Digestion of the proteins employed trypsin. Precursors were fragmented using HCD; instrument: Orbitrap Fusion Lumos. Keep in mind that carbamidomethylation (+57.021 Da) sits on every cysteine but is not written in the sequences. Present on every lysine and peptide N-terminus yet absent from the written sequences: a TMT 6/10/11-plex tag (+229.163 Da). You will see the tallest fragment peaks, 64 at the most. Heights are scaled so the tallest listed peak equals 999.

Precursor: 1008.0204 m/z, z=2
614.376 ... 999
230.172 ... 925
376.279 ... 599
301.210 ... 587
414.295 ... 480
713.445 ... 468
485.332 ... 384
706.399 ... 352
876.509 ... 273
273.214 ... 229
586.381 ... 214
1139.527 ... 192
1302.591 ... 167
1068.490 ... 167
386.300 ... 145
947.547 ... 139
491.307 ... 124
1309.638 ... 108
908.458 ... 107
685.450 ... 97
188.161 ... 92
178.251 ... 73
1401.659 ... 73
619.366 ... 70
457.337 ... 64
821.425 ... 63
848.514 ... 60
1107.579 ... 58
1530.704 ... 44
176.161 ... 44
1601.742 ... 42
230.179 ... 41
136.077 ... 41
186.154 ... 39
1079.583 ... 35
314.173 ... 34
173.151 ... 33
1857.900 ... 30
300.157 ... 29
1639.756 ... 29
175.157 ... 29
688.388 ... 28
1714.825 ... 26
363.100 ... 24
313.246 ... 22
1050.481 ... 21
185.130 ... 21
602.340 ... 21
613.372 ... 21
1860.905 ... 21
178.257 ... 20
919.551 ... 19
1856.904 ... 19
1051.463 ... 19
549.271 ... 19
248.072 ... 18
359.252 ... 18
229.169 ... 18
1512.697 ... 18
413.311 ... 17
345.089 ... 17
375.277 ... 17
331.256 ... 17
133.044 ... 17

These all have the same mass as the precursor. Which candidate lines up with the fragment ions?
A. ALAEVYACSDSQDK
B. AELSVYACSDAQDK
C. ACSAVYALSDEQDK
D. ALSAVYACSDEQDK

Option: A; peptide: ALAEVYACSDSQDK. b and y ion matches: 23 for A, 6 for B, 6 for C and 8 for D.

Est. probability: 99%
Marked peaks: y1 = 376.279, y2 = 491.307, y3 = 619.366, y4 = 706.399, y5 = 821.425, y6 = 908.458, y7 = 1068.490, y8 = 1139.527, y9 = 1302.591, y10 = 1401.659, y11 = 1530.704, y12 = 1601.742, y13 = 1714.825, b1 = 301.210, b2 = 414.295, b3 = 485.332, b4 = 614.376, b5 = 713.445, b6 = 876.509, b7 = 947.547, b8 = 1107.579, b10 = 1309.638, b13 = 1639.756, y1-NH3 = 359.252, y3-NH3 = 602.340, y4-H2O = 688.388, y7-H2O = 1050.481, y7-NH3 = 1051.463, y11-H2O = 1512.697, a1 = 273.214, a2 = 386.300, a3 = 457.337, a4 = 586.381, a5 = 685.450, a6 = 848.514, a7 = 919.551, a8 = 1079.583, int. LA = 185.130, int. CS = 248.072, int. AEV = 300.157, int. LAE = 314.173, int. CSD-H2O = 345.089, int. CSD = 363.100, imm C(cam) = 133.044, imm Y = 136.077, cleaved tag = 230.172